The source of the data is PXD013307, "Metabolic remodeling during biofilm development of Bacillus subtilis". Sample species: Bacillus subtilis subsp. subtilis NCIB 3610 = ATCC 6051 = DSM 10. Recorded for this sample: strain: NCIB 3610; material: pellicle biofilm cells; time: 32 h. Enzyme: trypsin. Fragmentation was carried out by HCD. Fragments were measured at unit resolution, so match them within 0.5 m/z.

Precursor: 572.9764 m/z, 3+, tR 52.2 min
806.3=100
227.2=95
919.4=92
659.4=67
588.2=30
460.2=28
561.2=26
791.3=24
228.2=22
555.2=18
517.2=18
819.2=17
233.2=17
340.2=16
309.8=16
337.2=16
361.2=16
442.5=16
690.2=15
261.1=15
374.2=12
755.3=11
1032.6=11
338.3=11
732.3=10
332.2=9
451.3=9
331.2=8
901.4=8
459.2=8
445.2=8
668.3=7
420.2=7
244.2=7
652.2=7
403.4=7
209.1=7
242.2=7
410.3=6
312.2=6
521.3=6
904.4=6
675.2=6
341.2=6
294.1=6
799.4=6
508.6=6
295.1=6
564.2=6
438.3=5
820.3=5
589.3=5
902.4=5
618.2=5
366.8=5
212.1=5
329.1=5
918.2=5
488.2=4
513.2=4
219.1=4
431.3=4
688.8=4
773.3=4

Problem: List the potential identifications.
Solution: INIPTIFVSGGPM[+15.9949]AAGR
Match confidence: 99%

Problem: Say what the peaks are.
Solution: {"y10^2+": 460.2, "y9": 819.2, "y6^2+": 309.8, "y5^2+": 261.1, "y4": 374.2, "y8": 732.3, "y10-NH3": 901.4, "b4-H2O": 420.2, "y7": 675.2, "b7": 799.4, "b4": 438.3, "y9 13C": 820.3, "y10-NH3 13C": 902.4, "y6": 618.2, "y8^2+": 366.8, "y14^2+": 688.8}

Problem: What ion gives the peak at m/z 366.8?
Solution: It is y8^2+ at m/z 366.8: the last 8 residues (GGPMAAGR), charge 2+.

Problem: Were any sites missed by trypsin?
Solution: None.

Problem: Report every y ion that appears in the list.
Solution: y4, y5, y6, y7, y8, y9, y10 and y14.

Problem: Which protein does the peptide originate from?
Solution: Dihydroxy-acid dehydratase (ilvD, P51785), residues 136 to 152.